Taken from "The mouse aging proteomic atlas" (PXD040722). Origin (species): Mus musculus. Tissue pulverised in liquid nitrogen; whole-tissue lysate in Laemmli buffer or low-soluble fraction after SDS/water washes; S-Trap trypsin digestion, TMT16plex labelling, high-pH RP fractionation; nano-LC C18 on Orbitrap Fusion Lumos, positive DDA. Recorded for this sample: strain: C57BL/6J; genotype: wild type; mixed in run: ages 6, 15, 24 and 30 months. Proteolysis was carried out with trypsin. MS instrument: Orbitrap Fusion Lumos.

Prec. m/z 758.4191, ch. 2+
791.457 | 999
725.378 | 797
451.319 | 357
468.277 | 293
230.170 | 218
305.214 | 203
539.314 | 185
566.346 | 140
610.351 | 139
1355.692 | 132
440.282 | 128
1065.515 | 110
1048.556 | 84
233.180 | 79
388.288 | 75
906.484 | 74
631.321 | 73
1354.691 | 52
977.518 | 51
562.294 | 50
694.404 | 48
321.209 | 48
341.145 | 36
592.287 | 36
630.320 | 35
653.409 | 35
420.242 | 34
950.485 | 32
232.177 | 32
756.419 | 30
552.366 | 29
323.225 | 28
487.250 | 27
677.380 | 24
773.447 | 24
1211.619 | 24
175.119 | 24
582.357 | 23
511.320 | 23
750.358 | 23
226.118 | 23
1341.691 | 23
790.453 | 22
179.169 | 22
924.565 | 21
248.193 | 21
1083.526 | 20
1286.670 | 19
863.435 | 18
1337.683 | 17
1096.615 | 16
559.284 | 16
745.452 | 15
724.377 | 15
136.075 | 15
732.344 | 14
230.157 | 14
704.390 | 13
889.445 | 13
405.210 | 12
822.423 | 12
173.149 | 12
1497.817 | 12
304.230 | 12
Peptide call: [TMTpro]-YAADPQDK[TMTpro]
Probability: 0.99
Modified residues: a TMTpro tag on the N-terminus and a TMTpro tag on K8; Elemental formula: C55[13C]14H108N12[15N]4O21; Precursor error: +0.7 ppm; Intensity explained: 73%; Backbone bonds with an ion: 7 of 7; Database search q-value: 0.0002; Protein's organism: Mus musculus; Precursor neutral mass: 1514.824 Da; Order taken from the database: none
Ion assignments:
791.457 | 999 "y4+"
725.378 | 797 "b4+"
451.319 | 357 "y1+"
468.277 | 293 "b1+"
230.170 | 218 "?"
305.214 | 203 "cleaved tag"
539.314 | 185 "b2+"
566.346 | 140 "y2+"
610.351 | 139 "b3+"
1355.692 | 132 "?"
440.282 | 128 "a1+"
1065.515 | 110 "b7+"
1048.556 | 84 "y7+"
233.180 | 79 "?"
388.288 | 75 "?"
906.484 | 74 "y5+"
631.321 | 73 "?"
1354.691 | 52 "?"
977.518 | 51 "y6+"
562.294 | 50 "?"
694.404 | 48 "y3+"
321.209 | 48 "?"
341.145 | 36 "int(DPQ)"
592.287 | 36 "?"
630.320 | 35 "?"
653.409 | 35 "?"
420.242 | 34 "?"
950.485 | 32 "b6+"
232.177 | 32 "?"
756.419 | 30 "?"
552.366 | 29 "?"
323.225 | 28 "?"
487.250 | 27 "?"
677.380 | 24 "y3-NH3+"
773.447 | 24 "y4-H2O+"
1211.619 | 24 "?"
175.119 | 24 "?"
582.357 | 23 "a3+"
511.320 | 23 "a2+"
750.358 | 23 "?"
226.118 | 23 "int(PQ)"
1341.691 | 23 "?"
790.453 | 22 "?"
179.169 | 22 "?"
924.565 | 21 "?"
248.193 | 21 "?"
1083.526 | 20 "?"
1286.670 | 19 "?"
863.435 | 18 "?"
1337.683 | 17 "?"
1096.615 | 16 "?"
559.284 | 16 "?"
745.452 | 15 "?"
724.377 | 15 "?"
136.075 | 15 "immonium Y"
732.344 | 14 "?"
230.157 | 14 "?"
704.390 | 13 "?"
889.445 | 13 "?"
405.210 | 12 "?"
822.423 | 12 "b5+"
173.149 | 12 "?"
1497.817 | 12 "?"
304.230 | 12 "?"